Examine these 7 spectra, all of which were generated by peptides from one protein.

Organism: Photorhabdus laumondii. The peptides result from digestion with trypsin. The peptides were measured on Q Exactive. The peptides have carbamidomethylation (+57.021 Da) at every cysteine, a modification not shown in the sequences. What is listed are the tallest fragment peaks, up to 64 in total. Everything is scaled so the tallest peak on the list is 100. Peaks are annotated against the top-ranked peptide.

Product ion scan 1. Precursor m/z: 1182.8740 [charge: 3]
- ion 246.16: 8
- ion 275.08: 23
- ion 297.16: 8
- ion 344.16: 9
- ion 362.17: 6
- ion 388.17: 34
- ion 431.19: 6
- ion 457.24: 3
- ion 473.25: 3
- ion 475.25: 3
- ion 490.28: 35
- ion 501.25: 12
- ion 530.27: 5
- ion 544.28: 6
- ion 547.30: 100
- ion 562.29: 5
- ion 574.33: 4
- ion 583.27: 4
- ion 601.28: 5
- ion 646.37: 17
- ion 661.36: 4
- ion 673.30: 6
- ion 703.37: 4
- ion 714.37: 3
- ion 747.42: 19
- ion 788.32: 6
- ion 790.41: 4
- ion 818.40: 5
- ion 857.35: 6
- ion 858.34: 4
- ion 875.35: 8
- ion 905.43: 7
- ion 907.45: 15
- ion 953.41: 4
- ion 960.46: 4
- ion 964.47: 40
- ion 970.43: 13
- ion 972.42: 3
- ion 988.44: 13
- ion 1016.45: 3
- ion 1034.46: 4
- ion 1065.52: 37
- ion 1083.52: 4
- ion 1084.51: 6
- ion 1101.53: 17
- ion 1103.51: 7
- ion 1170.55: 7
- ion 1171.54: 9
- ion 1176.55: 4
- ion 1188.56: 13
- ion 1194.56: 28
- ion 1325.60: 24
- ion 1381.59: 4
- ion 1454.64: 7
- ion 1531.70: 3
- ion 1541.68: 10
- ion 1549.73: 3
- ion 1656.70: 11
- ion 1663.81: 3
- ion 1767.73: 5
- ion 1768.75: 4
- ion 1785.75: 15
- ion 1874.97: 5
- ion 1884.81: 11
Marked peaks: y2 (246.16), y4 (490.28), y5 (547.30), y6 (646.37), y7 (747.42), y8 (907.45), y9 (964.47), y10 (1065.52), y11 (1194.56), y12 (1325.60), y13 (1454.64), y14 (1541.68), y15 (1656.70), y16 (1785.75), y17 (1884.81), b2 (275.08), b3 (388.17), b4 (501.25), b6 (673.30), b7 (788.32), b9 (988.44), b10 (1101.53), b11 (1188.56), b14 (1549.73), y4-NH3 (473.25), y5-NH3 (530.27), y11-H2O (1176.55), y16-H2O (1767.73), b8-H2O (857.35), b8-NH3 (858.34), b9-H2O (970.43), b10-H2O (1083.52), b11-H2O (1170.55), b11-NH3 (1171.54), b14-H2O (1531.70), a9 (960.46), int. PYT-H2O (344.16), int. PYT (362.17), int. PYTI (475.25), int. PYTIV (574.33), int. PYTIVE (703.37), b10-H2O 13C (1084.51), y16-H2O 13C (1768.75)
Proposed sequence: NCIIGDDSIISPYTIVEDSEMETGCTVGPFAR
Confidence in the match: 0.99

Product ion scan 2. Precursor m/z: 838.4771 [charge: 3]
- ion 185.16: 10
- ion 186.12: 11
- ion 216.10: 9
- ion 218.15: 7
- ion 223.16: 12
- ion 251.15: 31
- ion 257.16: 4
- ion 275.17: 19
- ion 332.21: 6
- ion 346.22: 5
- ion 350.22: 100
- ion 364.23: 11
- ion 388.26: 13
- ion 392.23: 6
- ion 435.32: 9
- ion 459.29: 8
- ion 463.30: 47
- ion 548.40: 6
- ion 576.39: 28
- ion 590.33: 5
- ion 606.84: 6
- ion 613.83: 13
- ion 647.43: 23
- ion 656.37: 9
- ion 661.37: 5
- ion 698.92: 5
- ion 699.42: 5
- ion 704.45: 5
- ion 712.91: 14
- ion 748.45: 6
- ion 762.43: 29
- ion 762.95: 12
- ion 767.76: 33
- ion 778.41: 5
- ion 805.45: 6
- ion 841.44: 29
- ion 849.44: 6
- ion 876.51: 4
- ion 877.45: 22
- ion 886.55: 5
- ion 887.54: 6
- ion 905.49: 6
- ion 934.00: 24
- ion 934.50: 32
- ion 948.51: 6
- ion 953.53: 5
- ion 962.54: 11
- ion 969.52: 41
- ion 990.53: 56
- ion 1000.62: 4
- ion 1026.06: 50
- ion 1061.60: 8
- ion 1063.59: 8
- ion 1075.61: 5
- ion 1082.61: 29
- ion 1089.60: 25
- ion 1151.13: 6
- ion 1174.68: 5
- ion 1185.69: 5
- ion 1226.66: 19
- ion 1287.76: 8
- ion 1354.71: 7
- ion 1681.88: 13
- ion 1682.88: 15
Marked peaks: y2 (218.15), y3 (275.17), y4 (388.26), y5 (459.29), y6 (590.33), y7 (661.37), y9 (877.45), y10 (990.53), y11 (1089.60), y12 (1226.66), y12^2 (613.83), y13 (1354.71), y16 (1681.88), y16^2 (841.44), y17^2 (905.49), y18^2 (934.00), y19^2 (969.52), y20^2 (1026.06), y21^2 (1082.61), y22^2 (1151.13), y22^3 (767.76), y23^3 (805.45), b3 (350.22), b4 (463.30), b5 (576.39), b6 (647.43), b12 (1287.76), b13^2 (712.91), b16^2 (876.51), b20^2 (1063.59), y3-H2O (257.16), b3-H2O (332.21), a2 (185.16), a4 (435.32), a5 (548.40), int. GK (186.12), int. LH-CO (223.16), int. LH (251.15), int. LHL (364.23), y18^2 13C (934.50), y16 13C (1682.88)
Proposed sequence: VLHLLAGKPMVQHVIDTAMALGAK
Confidence in the match: 0.99

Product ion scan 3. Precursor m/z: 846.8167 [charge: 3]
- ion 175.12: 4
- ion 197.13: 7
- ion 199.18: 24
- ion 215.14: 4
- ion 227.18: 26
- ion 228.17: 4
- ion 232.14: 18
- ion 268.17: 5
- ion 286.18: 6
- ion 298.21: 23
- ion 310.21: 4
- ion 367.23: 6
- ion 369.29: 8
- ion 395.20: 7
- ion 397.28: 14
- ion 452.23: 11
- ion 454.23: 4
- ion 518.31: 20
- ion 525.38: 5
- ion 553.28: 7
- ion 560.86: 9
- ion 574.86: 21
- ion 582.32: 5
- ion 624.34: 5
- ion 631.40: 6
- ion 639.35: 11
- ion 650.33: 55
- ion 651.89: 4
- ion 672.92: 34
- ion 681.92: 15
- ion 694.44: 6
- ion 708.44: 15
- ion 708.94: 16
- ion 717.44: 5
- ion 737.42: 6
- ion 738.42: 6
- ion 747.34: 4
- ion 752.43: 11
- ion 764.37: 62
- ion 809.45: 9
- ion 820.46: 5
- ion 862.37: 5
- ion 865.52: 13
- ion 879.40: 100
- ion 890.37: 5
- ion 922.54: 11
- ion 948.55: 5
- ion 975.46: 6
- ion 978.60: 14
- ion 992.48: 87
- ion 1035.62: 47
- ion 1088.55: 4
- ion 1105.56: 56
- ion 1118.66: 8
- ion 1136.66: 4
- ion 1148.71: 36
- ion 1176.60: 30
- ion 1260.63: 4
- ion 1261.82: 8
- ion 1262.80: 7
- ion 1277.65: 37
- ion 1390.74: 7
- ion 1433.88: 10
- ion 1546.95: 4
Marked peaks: y1 (175.12), y2 (232.14), y3 (395.20), y4 (452.23), y5 (553.28), y6 (650.33), y7 (764.37), y8 (879.40), y9 (992.48), y10 (1105.56), y11 (1176.60), y12 (1277.65), y13 (1390.74), b2 (227.18), b3 (298.21), b4 (397.28), b9 (865.52), b10 (978.60), b11 (1035.62), b11^2 (518.31), b12 (1148.71), b12^2 (574.86), b13^2 (631.40), b14^2 (681.92), b15 (1433.88), b15^2 (717.44), b16 (1546.95), y7-NH3 (747.34), y8-NH3 (862.37), y9-NH3 (975.46), y12-NH3 (1260.63), b7-H2O^2 (367.23), b14-H2O^2 (672.92), b15-H2O^2 (708.44), a2 (199.18), a4 (369.29), int. LT-H2O (197.13), int. LT (215.14), int. VK (228.17), int. LTA-H2O (268.17), int. LTA (286.18), int. PEGGI (454.23), b15-H2O^2 13C (708.94)
Proposed sequence: LLAVKPEGGIGLLTAILDNPTGYGR
Confidence in the match: 0.99

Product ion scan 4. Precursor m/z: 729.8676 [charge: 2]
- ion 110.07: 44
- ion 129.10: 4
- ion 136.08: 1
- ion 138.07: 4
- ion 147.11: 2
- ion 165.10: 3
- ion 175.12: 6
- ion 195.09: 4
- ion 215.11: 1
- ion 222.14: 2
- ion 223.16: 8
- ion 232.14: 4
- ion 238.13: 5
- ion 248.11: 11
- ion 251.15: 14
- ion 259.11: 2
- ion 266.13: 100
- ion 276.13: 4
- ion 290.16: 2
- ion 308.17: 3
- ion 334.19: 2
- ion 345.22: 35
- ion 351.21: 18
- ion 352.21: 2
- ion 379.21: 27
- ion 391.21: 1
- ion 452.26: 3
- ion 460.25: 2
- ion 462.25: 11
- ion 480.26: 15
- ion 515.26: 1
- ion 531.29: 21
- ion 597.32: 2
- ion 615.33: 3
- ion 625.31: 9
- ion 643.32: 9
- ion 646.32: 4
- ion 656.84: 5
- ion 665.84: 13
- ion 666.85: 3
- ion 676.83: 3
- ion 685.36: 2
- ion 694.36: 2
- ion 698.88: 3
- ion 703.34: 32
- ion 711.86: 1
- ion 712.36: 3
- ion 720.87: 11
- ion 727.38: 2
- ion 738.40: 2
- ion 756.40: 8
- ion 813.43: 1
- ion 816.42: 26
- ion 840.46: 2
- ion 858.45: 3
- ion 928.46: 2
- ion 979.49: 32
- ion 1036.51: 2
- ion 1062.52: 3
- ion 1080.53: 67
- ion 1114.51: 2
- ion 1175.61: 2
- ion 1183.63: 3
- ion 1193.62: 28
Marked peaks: y1 (175.12), y2 (232.14), y3 (345.22), y4 (460.25), y5 (531.29), y6 (646.32), y7 (703.34), y8 (816.42), y9 (979.49), y10 (1080.53), y11 (1193.62), y11^2 (597.32), y12^2 (665.84), y13^2 (694.36), b3 (266.13), b4 (379.21), b5 (480.26), b6 (643.32), b7 (756.40), b8 (813.43), b9 (928.46), b11 (1114.51), y2-NH3 (215.11), y10-H2O (1062.52), y11-H2O (1175.61), y12-H2O^2 (656.84), b3-H2O (248.11), b5-H2O (462.25), b6-H2O (625.31), b7-H2O (738.40), a3 (238.13), a4 (351.21), a5 (452.26), a6 (615.33), p-H2O^2 (720.87), int. GH (195.09), int. HL-CO (223.16), int. HL (251.15), int. GHL (308.17), int. HLTY (515.26), Imm-H (110.07), Imm-Y (136.08)
Proposed sequence: AGHLTYLGDADIGR
Confidence in the match: 0.90

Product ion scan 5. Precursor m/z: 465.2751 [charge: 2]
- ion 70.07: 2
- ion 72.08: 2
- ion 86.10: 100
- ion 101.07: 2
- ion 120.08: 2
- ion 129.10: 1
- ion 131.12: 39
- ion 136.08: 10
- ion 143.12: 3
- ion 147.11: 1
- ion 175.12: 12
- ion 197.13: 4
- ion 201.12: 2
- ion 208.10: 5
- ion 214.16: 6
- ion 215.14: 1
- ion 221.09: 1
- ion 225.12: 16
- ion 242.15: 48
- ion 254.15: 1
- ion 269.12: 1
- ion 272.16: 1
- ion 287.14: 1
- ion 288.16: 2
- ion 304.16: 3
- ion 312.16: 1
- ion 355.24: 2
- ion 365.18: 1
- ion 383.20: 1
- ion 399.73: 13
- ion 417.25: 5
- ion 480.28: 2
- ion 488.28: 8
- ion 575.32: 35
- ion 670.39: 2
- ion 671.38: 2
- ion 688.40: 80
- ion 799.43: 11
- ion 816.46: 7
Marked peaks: y1 (175.12), y2 (304.16), y3 (417.25), y4 (488.28), y5 (575.32), y5^2 (288.16), y6 (688.40), y7 (816.46), b2 (242.15), b3 (355.24), y2-NH3 (287.14), y6-H2O (670.39), y6-NH3 (671.38), y7-NH3 (799.43), y7-H2O^2 (399.73), b2-NH3 (225.12), a2 (214.16), int. LS (201.12), int. LSA-H2O (254.15), int. LSA (272.16), Imm-L/I (86.10), Imm-Q (101.07)
Proposed sequence: LQLSALER
Confidence in the match: 0.99

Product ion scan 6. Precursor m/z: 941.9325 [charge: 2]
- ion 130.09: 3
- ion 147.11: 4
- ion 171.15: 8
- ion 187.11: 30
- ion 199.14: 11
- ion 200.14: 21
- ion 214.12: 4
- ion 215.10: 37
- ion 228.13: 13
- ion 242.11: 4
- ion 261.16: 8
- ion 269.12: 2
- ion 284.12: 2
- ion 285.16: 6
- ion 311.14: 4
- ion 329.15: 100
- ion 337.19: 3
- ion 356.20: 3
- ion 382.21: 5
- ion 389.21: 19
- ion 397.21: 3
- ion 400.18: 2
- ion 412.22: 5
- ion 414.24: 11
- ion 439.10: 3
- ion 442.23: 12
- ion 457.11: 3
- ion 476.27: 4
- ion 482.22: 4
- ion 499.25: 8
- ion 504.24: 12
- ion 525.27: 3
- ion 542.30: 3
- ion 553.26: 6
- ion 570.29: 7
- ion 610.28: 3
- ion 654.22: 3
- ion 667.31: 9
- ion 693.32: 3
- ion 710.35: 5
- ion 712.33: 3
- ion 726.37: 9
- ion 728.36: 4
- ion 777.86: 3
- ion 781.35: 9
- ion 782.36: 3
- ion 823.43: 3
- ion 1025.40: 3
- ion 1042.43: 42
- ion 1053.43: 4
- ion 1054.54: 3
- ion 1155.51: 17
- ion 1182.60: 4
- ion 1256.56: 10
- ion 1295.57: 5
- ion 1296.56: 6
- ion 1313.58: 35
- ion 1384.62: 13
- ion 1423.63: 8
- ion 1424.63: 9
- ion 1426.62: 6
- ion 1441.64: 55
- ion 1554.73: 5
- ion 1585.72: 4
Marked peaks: y1 (147.11), y2 (261.16), y4 (389.21), y5 (504.24), y6 (667.31), y7 (781.35), y9 (1042.43), y10 (1155.51), y11 (1256.56), y12 (1313.58), y13 (1384.62), y14 (1441.64), y15 (1554.73), y15^2 (777.86), b2 (215.10), b3 (329.15), b4 (442.23), b5 (499.25), b6 (570.29), b8 (728.36), y1-NH3 (130.09), y9-NH3 (1025.40), y12-H2O (1295.57), y12-NH3 (1296.56), y14-H2O (1423.63), y14-NH3 (1424.63), y14-H2O^2 (712.33), b3-H2O (311.14), b5-NH3 (482.22), b6-NH3 (553.26), b7-NH3 (610.28), b8-H2O (710.35), b9-H2O (823.43), a2 (187.11), a4 (414.24), a6 (542.30), int. NI-CO (200.14), int. VN (214.12), int. NI (228.13), int. NIG (285.16), int. NIGA (356.20), y7 13C (782.36)
Proposed sequence: DVNIGAGTITCNYDGANK
Confidence in the match: 0.99
Probable co-eluting peptide: VVVDCQQNTISYSELK/2 at m/z 941.97, with b2 (199.14), y4 (476.27), y6 (726.37), y9 (1054.54), y10 (1182.60), y13 (1585.72)

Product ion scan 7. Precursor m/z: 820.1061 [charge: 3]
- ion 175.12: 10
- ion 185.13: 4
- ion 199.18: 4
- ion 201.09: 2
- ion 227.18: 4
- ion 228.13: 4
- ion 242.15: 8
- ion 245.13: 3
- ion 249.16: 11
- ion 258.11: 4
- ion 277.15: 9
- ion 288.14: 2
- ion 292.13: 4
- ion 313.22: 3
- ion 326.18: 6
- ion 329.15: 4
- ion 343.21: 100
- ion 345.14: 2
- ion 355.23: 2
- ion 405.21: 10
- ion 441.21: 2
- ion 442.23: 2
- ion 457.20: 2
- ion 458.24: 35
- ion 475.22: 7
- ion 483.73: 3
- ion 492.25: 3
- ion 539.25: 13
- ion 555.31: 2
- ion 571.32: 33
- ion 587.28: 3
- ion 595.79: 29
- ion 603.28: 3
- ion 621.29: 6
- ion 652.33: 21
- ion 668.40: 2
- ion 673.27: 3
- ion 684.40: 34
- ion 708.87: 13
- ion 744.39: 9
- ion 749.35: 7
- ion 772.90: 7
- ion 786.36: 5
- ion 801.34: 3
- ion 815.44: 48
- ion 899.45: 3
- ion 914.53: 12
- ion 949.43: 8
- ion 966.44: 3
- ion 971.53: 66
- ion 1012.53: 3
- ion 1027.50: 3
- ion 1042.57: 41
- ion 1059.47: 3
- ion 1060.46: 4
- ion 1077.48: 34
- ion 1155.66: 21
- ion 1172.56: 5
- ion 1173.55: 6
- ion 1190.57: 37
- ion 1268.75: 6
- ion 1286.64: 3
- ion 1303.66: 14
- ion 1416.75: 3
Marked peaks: y1 (175.12), y3 (343.21), y4 (458.24), y5 (571.32), y6 (684.40), y7 (815.44), y9 (971.53), y10 (1042.57), y11 (1155.66), y12 (1268.75), b2 (277.15), b3 (405.21), b4 (492.25), b5 (621.29), b6 (749.35), b8 (949.43), b9 (1077.48), b10 (1190.57), b11 (1303.66), b12 (1416.75), y3-NH3 (326.18), y4-NH3 (441.21), b4-NH3 (475.22), b5-H2O (603.28), b9-H2O (1059.47), b9-NH3 (1060.46), b10-H2O (1172.56), b10-NH3 (1173.55), b11-NH3 (1286.64), a2 (249.16), int. LA (185.13), int. LL-CO (199.18), int. AE (201.09), int. LL (227.18), int. AGV (228.13), int. QL (242.15), int. ML (245.13), int. EQ (258.11), int. GVM (288.14), int. YQ (292.13), int. EQA (329.15), int. QSE (345.14), int. QLL (355.23), int. AEQL (442.23), int. QAEQ (457.20)
Proposed sequence: IYQSEQAEQLLLAGVMLLDPAR
Confidence in the match: 0.99

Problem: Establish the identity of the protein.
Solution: Bifunctional protein GlmU (glmU, Q7NA96).

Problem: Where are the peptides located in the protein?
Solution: VLHLLAGKPMVQHVIDTAMALGAK (26-49), LLAVKPEGGIGLLTAILDNPTGYGR (117-141), LQLSALER (230-237), IYQSEQAEQLLLAGVMLLDPAR (238-259), NCIIGDDSIISPYTIVEDSEMETGCTVGPFAR (300-331), AGHLTYLGDADIGR (361-374), DVNIGAGTITCNYDGANK (375-392).

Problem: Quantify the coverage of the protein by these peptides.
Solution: 143/457 residues (31%).